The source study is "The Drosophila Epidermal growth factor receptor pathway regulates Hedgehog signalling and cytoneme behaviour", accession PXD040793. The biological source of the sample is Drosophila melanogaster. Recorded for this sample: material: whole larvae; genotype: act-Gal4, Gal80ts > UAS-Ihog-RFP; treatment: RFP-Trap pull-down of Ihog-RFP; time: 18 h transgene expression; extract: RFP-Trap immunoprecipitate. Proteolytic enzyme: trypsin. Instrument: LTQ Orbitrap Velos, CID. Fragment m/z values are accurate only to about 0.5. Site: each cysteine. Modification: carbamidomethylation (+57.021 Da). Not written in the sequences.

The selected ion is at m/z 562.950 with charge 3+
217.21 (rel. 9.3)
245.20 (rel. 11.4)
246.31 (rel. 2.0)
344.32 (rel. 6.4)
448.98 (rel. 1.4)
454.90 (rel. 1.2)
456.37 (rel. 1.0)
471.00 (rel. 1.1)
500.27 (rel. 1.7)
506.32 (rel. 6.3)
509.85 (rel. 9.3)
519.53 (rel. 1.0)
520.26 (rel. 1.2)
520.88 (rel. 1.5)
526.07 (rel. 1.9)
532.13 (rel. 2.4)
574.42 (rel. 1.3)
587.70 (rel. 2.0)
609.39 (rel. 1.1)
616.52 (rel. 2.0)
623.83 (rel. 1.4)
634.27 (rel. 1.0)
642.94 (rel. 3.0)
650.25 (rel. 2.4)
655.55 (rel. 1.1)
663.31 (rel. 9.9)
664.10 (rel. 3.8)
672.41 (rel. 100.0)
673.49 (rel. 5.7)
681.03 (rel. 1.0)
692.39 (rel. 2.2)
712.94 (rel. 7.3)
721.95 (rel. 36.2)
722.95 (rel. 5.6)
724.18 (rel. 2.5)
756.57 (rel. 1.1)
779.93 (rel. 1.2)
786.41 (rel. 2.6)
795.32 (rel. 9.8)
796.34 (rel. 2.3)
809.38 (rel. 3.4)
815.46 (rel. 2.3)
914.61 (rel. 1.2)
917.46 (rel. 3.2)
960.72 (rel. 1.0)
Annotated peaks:
a2	217.21
b2	245.20
b3	344.32
y9++	509.85
y12-H2O++	663.31
y12++	672.41
y6	692.39
y13-H2O++	712.94
y13++	721.95
y14-H2O++	786.41
y14++	795.32
y8	917.46
Putative peptide: PFVPVETPKCPACGK, probability 99%
Modifications: only the fixed ones | Molecular formula: C75H119N19O21S2 | Matched intensity: 75% | Backbone bonds with an ion: 6 of 14 | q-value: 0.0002 | Protein: Muscle LIM protein 1 (Mlp60A, P53777) | Protein positions: 2-16 | Species: Drosophila melanogaster | Residues whose order the peaks leave open: P4-E6, P8-K9, C10-K15